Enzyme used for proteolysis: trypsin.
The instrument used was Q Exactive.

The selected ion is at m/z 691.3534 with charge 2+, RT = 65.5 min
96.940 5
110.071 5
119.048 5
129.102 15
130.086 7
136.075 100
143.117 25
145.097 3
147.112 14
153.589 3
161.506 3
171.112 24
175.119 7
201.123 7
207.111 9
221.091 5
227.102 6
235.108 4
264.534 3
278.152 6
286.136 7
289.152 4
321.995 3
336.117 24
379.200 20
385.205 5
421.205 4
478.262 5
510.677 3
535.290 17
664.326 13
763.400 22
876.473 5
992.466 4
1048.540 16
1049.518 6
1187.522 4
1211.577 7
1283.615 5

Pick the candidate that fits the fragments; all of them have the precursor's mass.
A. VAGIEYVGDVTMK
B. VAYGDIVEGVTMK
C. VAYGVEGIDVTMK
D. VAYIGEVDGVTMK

Select B (VAYGDIVEGVTMK).

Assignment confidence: 0.99
Annotated peaks: 129.102 y1-H2O; 130.086 y1-NH3; 136.075 immonium Y; 143.117 a2; 147.112 y1; 171.112 b2; 201.123 internal VT; 207.111 internal AY-CO; 221.091 internal YG; 235.108 internal AY; 278.152 y2; 286.136 internal GDI; 336.117 internal YGD; 379.200 y3; 385.205 internal GDIV; 478.262 y4; 535.290 y5; 664.326 y6; 763.400 y7; 876.473 y8; 1048.540 y10; 1211.577 y11